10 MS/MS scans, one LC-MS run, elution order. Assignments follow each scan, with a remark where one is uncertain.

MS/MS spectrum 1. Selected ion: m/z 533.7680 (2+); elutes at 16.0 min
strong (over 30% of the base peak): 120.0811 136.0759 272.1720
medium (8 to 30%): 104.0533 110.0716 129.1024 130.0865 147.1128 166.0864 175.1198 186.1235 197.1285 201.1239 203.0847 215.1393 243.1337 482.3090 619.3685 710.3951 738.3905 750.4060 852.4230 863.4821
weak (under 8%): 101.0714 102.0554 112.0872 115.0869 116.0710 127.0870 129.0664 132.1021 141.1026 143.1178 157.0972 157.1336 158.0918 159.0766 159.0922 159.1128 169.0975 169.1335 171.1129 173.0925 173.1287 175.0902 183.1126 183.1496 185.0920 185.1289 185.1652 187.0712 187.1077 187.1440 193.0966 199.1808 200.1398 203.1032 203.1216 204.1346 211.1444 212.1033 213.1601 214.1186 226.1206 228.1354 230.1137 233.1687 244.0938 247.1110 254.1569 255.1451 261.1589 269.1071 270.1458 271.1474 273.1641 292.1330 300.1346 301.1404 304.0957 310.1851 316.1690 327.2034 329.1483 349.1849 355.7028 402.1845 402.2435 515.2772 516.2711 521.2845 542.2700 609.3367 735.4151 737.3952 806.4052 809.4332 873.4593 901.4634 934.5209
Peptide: AGEQRPVYF, probability 0.50
Fragment annotation:
  166.09 y1
  329.15 y2
  809.43 y6
  129.07 b2
  542.27 b5
  738.39 b7
  901.46 b8
  101.07 a2
  230.11 a3
  710.40 a7
  873.46 a8
  102.06 imm E
  112.09 imm R-NH3
  120.08 imm F
  136.08 imm Y

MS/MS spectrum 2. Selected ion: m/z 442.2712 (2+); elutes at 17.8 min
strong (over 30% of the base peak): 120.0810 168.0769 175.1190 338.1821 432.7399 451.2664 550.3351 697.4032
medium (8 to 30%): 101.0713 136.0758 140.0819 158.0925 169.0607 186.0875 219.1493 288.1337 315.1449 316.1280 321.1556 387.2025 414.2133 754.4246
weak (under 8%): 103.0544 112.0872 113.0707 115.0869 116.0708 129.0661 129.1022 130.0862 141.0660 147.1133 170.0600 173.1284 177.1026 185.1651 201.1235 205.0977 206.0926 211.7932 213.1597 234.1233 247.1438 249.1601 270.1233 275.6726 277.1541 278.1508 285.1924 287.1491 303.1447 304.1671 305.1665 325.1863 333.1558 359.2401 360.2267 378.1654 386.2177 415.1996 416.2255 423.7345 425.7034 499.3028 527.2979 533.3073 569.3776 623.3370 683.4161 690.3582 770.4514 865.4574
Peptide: ISNPLLAR, probability 0.60
Fragment annotation:
  175.12 y1
  359.24 y3
  569.38 y5
  285.19 y5^2+
  683.42 y6
  770.45 y7
  201.12 b2
  158.09 y1-NH3
  173.13 a2
  112.09 imm R-NH3

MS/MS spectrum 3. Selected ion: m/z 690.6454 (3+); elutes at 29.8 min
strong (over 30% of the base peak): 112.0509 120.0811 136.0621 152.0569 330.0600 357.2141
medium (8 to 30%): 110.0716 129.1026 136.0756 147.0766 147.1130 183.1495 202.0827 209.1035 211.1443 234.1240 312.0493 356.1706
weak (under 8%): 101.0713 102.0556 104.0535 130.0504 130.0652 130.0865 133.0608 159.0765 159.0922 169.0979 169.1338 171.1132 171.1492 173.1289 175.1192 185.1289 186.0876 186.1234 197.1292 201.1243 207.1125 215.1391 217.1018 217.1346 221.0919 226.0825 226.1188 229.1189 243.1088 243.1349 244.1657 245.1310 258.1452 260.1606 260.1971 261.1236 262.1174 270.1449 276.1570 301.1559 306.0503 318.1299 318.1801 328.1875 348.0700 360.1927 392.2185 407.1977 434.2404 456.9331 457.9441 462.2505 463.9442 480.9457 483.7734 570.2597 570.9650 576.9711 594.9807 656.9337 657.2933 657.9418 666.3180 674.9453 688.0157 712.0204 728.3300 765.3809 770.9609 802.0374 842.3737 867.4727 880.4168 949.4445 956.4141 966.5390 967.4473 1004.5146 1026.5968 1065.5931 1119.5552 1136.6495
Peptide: SNVLHDVDSFNNASYMEK, probability 0.99
Fragment annotation:
  147.11 y1
  276.16 y2
  407.20 y3
  570.26 y4
  657.29 y5
  728.33 y6
  842.37 y7
  956.41 y8
  202.08 b2
  666.32 b6
  880.42 b8
  967.45 b9
  129.10 y1-H2O
  130.09 y1-NH3
  258.15 y2-H2O
  949.44 b9-H2O
  102.06 imm E
  104.05 imm M
  110.07 imm H
  120.08 imm F
  136.08 imm Y

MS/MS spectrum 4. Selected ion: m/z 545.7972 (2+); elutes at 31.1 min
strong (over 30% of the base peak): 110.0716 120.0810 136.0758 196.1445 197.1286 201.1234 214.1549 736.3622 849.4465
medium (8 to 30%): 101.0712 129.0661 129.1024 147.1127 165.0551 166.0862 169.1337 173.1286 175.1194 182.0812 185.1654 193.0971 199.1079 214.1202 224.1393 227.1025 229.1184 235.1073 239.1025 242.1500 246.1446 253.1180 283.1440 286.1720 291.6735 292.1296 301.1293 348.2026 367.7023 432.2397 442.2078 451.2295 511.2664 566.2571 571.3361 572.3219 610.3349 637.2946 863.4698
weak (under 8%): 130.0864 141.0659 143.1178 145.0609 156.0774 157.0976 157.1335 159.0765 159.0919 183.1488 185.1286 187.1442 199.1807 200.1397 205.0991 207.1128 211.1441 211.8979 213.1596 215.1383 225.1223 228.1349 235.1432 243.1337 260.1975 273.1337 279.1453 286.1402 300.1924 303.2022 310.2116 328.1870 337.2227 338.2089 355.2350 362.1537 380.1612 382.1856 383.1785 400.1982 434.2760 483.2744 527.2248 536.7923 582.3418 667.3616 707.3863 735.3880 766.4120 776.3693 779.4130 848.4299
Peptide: QLIVADFER, probability 0.99
Fragment annotation:
  175.12 y1
  451.23 y3
  566.26 y4
  637.29 y5
  736.36 y6
  849.45 y7
  242.15 b2
  355.24 b3
  224.14 b2-H2O
  225.12 b2-NH3
  337.22 b3-H2O
  338.21 b3-NH3
  101.07 a1
  214.15 a2
  536.79 prec-H2O^2+
  286.14 int. VAD
  120.08 imm F

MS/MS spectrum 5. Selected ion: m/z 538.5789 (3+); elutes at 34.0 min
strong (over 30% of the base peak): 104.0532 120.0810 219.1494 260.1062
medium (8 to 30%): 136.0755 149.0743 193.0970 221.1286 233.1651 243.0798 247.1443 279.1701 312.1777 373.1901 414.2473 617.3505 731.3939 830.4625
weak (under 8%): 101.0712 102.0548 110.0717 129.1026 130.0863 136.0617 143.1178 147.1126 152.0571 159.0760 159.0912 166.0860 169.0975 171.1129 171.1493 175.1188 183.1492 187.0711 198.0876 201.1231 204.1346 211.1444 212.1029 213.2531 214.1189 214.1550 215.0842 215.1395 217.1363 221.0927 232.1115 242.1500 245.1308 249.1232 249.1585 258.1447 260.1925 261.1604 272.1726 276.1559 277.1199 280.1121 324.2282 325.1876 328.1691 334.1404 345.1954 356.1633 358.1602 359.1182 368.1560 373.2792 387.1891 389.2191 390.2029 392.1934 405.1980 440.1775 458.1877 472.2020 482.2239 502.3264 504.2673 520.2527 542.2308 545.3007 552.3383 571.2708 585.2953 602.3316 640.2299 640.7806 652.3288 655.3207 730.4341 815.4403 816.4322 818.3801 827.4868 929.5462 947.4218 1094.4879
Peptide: GYIGEFEYIDDHR, probability 0.95
Fragment annotation:
  175.12 y1
  312.18 y2
  542.23 y4
  655.32 y5
  818.38 y6
  947.42 y7
  1094.49 y8
  640.78 y10^2+
  221.09 b2
  373.19 b4-H2O
  193.10 a2
  334.14 int. GEF
  102.05 imm E
  110.07 imm H
  120.08 imm F
  136.08 imm Y

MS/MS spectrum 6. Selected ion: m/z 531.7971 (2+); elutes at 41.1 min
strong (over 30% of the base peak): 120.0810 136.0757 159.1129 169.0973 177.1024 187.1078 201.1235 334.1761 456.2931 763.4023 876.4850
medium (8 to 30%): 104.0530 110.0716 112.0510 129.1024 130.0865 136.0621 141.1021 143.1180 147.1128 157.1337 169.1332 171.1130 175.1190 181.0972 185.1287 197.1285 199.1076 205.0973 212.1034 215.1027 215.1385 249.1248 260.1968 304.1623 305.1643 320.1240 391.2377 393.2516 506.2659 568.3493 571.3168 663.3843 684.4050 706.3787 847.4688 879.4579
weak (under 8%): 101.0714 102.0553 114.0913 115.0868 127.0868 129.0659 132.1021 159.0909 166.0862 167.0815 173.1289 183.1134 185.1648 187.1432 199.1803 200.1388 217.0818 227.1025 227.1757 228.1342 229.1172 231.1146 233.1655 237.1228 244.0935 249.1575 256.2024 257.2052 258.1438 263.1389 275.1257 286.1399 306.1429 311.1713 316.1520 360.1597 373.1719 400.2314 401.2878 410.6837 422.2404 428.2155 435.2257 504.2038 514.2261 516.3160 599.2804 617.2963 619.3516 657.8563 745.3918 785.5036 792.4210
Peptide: SVIGSIDMLK, probability 0.99
Fragment annotation:
  147.11 y1
  260.20 y2
  391.24 y3
  506.27 y4
  619.35 y5
  706.38 y6
  763.40 y7
  876.49 y8
  187.11 b2
  129.10 y1-H2O
  130.09 y1-NH3
  745.39 y7-H2O
  169.10 b2-H2O
  159.11 a2
  258.14 int. IGS
  316.15 int. SID
  360.16 int. IDM
  373.17 int. GSID
  104.05 imm M

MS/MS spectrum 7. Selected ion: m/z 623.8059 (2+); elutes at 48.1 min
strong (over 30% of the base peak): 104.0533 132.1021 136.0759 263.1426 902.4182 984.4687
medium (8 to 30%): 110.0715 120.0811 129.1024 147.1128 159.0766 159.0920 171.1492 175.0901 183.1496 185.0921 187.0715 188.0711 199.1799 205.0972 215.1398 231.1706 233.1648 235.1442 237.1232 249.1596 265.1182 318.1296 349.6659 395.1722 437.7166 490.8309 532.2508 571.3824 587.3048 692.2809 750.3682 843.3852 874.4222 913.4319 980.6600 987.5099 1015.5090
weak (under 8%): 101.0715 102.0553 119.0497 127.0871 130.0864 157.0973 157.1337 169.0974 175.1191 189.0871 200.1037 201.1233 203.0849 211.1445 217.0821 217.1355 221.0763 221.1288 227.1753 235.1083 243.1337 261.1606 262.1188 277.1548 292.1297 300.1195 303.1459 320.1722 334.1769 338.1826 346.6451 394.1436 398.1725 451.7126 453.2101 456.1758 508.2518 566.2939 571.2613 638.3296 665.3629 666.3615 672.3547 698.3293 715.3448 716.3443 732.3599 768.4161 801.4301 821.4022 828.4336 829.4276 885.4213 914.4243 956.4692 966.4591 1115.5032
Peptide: KSELEYYAML, probability 0.99
Fragment annotation:
  132.10 y1
  263.14 y2
  334.18 y3
  587.30 b5
  750.37 b6
  913.43 b7
  984.47 b8
  1115.50 b9
  732.36 b6-H2O
  966.46 b8-H2O
  956.47 a8
  398.17 int. YYA
  456.18 int. EYY
  102.06 imm E
  104.05 imm M
  136.08 imm Y

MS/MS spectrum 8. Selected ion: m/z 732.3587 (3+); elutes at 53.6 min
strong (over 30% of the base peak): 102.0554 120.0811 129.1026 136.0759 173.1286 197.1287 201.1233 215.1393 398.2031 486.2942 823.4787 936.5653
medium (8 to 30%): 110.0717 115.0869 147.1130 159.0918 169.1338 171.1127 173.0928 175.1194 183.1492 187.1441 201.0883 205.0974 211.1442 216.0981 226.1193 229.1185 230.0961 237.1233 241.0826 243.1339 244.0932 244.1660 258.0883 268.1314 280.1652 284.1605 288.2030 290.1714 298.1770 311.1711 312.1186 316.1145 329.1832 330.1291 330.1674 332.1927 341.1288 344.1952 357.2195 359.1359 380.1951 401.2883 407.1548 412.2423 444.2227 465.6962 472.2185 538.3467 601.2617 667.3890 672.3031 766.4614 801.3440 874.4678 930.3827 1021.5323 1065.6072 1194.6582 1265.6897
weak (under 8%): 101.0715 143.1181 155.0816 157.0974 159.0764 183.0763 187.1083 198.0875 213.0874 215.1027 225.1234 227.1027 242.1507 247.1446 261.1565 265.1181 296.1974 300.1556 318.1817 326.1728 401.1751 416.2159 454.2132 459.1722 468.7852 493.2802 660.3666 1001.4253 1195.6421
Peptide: PC(cam)TIEAEEAEEIGVEHLLR, probability 0.99
Fragment annotation:
  175.12 y1
  288.20 y2
  401.29 y3
  538.35 y4
  667.39 y5
  766.46 y6
  823.48 y7
  412.24 y7^2+
  936.57 y8
  468.79 y8^2+
  1065.61 y9
  1194.66 y10
  1265.69 y11
  258.09 b2
  359.14 b3
  472.22 b4
  601.26 b5
  672.30 b6
  801.34 b7
  930.38 b8
  1001.43 b9
  341.13 b3-H2O
  454.21 b4-H2O
  230.10 a2
  300.16 int. EIG
  312.12 int. EAE-H2O
  330.13 int. EAE
  380.20 int. EHL
  459.17 int. EAEE
  493.28 int. EHLL
  102.06 imm E
  110.07 imm H

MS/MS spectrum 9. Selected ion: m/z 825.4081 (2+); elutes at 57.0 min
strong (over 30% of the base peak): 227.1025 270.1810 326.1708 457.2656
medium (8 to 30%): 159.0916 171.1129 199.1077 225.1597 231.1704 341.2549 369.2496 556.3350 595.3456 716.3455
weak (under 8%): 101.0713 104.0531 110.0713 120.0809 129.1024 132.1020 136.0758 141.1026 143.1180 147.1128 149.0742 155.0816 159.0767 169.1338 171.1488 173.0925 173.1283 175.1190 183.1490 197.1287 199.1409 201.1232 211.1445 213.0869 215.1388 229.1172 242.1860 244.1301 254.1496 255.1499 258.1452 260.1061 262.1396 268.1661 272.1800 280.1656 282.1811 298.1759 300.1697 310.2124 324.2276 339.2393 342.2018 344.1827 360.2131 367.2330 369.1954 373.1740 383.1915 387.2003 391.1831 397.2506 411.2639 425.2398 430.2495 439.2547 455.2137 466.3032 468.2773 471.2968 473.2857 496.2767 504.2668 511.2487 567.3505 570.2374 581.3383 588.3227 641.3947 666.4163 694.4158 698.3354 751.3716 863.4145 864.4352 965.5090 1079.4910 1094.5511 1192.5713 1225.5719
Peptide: ASIWLSEFPDLEDK, probability 0.90
Fragment annotation:
  147.11 y1
  262.14 y2
  391.18 y3
  504.27 y4
  716.35 y6
  863.41 y7
  1079.49 y9
  1192.57 y10
  159.08 b2
  129.10 y1-H2O
  244.13 y2-H2O
  373.17 y3-H2O
  698.34 y6-H2O
  254.15 b3-H2O
  120.08 imm F
  159.09 imm W

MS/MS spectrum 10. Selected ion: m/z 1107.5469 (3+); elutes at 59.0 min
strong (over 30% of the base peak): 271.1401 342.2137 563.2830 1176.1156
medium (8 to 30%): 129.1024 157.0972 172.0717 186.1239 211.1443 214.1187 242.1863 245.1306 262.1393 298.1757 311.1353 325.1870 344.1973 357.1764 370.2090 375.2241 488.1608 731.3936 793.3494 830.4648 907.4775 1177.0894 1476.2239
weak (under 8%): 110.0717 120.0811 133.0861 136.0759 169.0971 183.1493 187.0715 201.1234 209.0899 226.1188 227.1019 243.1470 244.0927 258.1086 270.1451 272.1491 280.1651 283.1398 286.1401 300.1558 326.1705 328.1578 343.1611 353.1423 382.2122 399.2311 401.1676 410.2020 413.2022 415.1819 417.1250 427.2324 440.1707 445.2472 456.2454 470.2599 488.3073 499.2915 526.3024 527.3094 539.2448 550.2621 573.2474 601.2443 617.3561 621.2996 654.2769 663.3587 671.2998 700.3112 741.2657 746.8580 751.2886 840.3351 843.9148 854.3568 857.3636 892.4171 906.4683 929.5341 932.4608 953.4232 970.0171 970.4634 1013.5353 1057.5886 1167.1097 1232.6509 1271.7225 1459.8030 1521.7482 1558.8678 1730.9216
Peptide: VGNVGEDDAIPEVSHAGDVSTTLQVVNELLKD, probability 0.90
Fragment annotation:
  262.14 y2
  375.22 y3
  488.31 y4
  617.36 y5
  731.39 y6
  830.46 y7
  929.53 y8
  1057.59 y9
  1271.72 y11
  1459.80 y13
  1558.87 y14
  1730.92 y16
  970.02 y18^2+
  1013.54 y19^2+
  1176.12 y22^2+
  1232.65 y23^2+
  1476.22 y28^2+
  157.10 b2
  271.14 b3
  370.21 b4
  427.23 b5
  671.30 b7
  857.36 b9
  1167.11 y22-H2O^2+
  410.20 b5-NH3
  539.24 b6-NH3
  654.28 b7-NH3
  840.34 b9-NH3
  953.42 b10-NH3
  1521.75 b30-NH3^2+
  129.10 a2
  243.15 a3
  342.21 a4
  172.07 int. GN
  183.15 int. IP-CO
  186.12 int. NV-CO
  187.07 int. GE
  211.14 int. IP
  214.12 int. NV
  227.10 int. PE
  242.19 int. LK
  244.09 int. NE
  286.14 int. VGE
  300.16 int. DAI
  326.17 int. PEV
  343.16 int. VNE
  357.18 int. NEL
  401.17 int. VGED
  413.20 int. PEVS
  415.18 int. DDAI
  417.13 int. GEDD
  456.25 int. VNEL
  470.26 int. NELL
  550.26 int. PEVSH
  621.30 int. PEVSHA
  110.07 imm H

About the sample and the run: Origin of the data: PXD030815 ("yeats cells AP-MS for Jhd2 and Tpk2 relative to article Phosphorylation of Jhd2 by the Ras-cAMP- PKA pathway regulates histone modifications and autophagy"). The sample was obtained from Saccharomyces cerevisiae. The study asks how glucose availability, via the Ras-cAMP-PKA pathway, regulates histone H3K4 trimethylation through phosphorylation of the demethylase Jhd2 by the PKA subunit Tpk2. Affinity purification-mass spectrometry of tagged Jhd2 and Tpk2 from yeast was used to find interacting proteins and to map Jhd2 phosphorylation sites (S321, S340). Experimental condition: material: affinity-purified protein complexes from cell lysate; medium: YPD rich medium; time: grown to OD600 1.0; extract: anti-FLAG or IgG bead affinity purification, on-bead trypsin digest. The peptides result from digestion with trypsin. Mass spectrometer: Q Exactive HF. Fragmentation method: HCD.